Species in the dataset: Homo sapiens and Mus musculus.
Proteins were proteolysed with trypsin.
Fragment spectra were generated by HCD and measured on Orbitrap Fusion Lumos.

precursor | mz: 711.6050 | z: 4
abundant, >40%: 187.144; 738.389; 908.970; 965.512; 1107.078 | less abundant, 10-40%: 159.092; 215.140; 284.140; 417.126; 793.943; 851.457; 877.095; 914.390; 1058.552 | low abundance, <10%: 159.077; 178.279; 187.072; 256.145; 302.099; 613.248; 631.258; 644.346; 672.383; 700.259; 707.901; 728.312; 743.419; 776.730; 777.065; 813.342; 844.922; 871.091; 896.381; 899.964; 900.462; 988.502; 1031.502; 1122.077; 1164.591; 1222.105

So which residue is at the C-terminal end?
K = lysine.

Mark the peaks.
187.14 (a2), 908.97 (y15++), 965.51 (y16++), 738.39 (y18+++), 1107.08 (y18++), 1058.55 (y17++), 215.14 (b2), 851.46 (y14++), 877.10 (y22+++), 159.09 (immonium W), 793.94 (y13++), 914.39 (b8), 417.13 (GEDD internal), 284.14 (PW internal), 187.07 (GE internal), 743.42 (y12++), 1222.11 (y20++), 777.07 (y19+++ M+1), 707.90 (y11++), 900.46 (y15-NH3++), 159.08 (GE-CO internal), 302.10 (GED internal), 631.26 (b6), 256.15 (PW-CO internal), 899.96 (y15-H2O++), 1164.59 (y19++), 776.73 (y19+++), 613.25 (b6-H2O), 728.31 (b7), 896.38 (b8-H2O), 672.38 (y10++)

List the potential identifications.
TLGEDDPWLDDTAAWIERSRQLQK
Match probability: 99%
Other candidates: none in contention

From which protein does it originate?
U4/U6.U5 tri-snRNP-associated protein 1 (SART1, O43290, Homo sapiens), residues 189 to 212; number of other genes with the same peptide: 1.

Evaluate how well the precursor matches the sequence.
Theory gives m/z 711.6044; the error is then +0.8 ppm.

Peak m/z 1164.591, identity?
That peak, m/z 1164.591, is y19++: the last 19 residues (DPWLDDTAAWIERSRQLQK), charge 2+.